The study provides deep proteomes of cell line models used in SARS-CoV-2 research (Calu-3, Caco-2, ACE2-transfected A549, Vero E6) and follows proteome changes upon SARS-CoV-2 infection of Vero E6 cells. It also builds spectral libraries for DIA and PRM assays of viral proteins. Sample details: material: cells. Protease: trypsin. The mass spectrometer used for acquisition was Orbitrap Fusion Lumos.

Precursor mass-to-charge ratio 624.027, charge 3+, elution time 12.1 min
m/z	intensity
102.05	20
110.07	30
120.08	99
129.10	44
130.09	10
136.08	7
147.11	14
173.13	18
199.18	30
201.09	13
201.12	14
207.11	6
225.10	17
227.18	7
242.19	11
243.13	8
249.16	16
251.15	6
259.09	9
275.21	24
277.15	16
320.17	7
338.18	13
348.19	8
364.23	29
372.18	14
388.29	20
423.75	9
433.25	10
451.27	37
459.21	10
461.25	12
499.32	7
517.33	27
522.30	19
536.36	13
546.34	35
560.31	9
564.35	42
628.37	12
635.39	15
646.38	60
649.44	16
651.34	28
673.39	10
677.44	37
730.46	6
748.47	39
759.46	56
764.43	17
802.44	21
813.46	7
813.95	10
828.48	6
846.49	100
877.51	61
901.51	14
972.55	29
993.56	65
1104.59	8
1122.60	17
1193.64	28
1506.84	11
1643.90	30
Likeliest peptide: IIHSLIAEFSLEELKK
Posterior probability: 99%
Alternatives: none in contention
Formula: C87H144N20O25
Calculated mass: 1869.0612 Da
Cleavages seen: 14 of 15
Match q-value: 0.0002
Interpreted peaks: y1+ 147.11, y2+ 275.21, y3+ 388.29, y4+ 517.33, y5+ 646.38, y6+ 759.46, y7+ 846.49, y7++ 423.75, y8+ 993.56, y9+ 1122.60, y10+ 1193.64, y13+ 1506.84, y14+ 1643.90, b2+ 227.18, b3+ 364.23, b4+ 451.27, b5+ 564.35, b6+ 677.44, b7+ 748.47, b8+ 877.51, y1-H2O+ 129.10, y1-NH3+ 130.09, y4-H2O+ 499.32, y5-H2O+ 628.37, y7-H2O+ 828.48, y9-H2O+ 1104.59, y14-H2O++ 813.46, b4-H2O+ 433.25, b5-H2O+ 546.34, b7-H2O+ 730.46, a2+ 199.18, a5+ 536.36, a6+ 649.44, internal-SL-CO 173.13, internal-AE 201.09, internal-SL 201.12, internal-HS 225.10, internal-LK 242.19, internal-LE 243.13, internal-IH 251.15, internal-IHS-H2O 320.17, internal-IHS 338.18, internal-FSL 348.19, internal-LEE 372.18, internal-SLEE 459.21, imm(E) 102.05, imm(H) 110.07, imm(F) 120.08